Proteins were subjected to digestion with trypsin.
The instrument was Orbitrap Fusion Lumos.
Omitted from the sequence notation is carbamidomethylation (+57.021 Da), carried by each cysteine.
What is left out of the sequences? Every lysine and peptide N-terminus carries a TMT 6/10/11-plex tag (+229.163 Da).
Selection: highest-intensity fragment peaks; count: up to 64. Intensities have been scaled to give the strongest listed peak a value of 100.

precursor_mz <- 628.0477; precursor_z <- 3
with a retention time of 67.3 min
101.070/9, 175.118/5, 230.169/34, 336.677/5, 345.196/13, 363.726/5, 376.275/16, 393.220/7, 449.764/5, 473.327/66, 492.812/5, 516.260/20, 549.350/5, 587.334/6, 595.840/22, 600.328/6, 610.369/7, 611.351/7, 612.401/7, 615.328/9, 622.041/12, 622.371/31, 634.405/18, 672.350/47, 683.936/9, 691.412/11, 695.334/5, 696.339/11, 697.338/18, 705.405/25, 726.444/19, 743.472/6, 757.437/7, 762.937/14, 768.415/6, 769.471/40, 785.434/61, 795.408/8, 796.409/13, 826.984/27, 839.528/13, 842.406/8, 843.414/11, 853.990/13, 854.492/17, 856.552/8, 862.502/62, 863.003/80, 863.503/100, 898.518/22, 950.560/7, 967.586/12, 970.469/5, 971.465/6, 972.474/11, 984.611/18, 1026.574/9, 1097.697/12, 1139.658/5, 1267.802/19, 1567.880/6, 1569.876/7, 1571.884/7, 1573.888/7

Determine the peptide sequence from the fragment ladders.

The precursor appears at m/z 628.0477 with charge 3+; its neutral mass is 1881.121 Da.

From the C-terminus, the y series, with water plus one proton (19.018) as its origin:
y1 376.275: +357.257 = K(+229.16)
y2 473.327: +97.052 = P
y4 743.472: +270.145 = a gap that may be N + R (this step gives no order)
y5 856.552: +113.080 = L/I
y6 984.611: +128.059 = Q
y7 1097.697: +113.086 = L/I
y9 1267.802: +170.105 = a gap that may be A + V, or G + L/I (this step gives no order)
How far from the last y ion to MH+? 614.33 = a gap that this step does not resolve

Beginning at a proton (1.007), read the b ions from the N-terminus:
b1 345.196: +344.189 = D with the terminal +229.16
b3 516.260: +171.064 = a gap that may be G + N (this step gives no order)
b4 615.328: +99.068 = V
b5 672.350: +57.022 = G
b6 785.434: +113.084 = L/I
b7 898.518: +113.084 = L/I
b8 1026.574: +128.056 = Q
b9 1139.658: +113.084 = L/I

Putting the steps together: D[171.064 Da]VGLLQL[270.145 Da]PK. This is not a full sequence. Read L as L or I.

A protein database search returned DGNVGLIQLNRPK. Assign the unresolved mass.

GN accounts for the 171.064 gap (calc. 171.064).
NR accounts for the 270.145 gap (calc. 270.144).
Its calculated mass is 1881.120 Da, and the precursor gives 1881.121.

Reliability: 99%
Peak assignments:
376.28 → y1+
473.33 → y2+
743.47 → y4+
856.55 → y5+
984.61 → y6+
492.81 → y6++
1097.70 → y7+
549.35 → y7++
1267.80 → y9+
634.41 → y9++
683.94 → y10++
769.47 → y12++
345.20 → b1+
516.26 → b3+
615.33 → b4+
672.35 → b5+
785.43 → b6+
898.52 → b7+
1026.57 → b8+
1139.66 → b9+
705.41 → b11++
612.40 → y3-NH3+
726.44 → y4-NH3+
363.73 → y4-NH3++
839.53 → y5-NH3+
967.59 → y6-NH3+
587.33 → a4+
757.44 → a6+
622.04 → prec-H2O+++
622.37 → prec-NH3+++
101.07 → Q immonium
230.17 → tag ion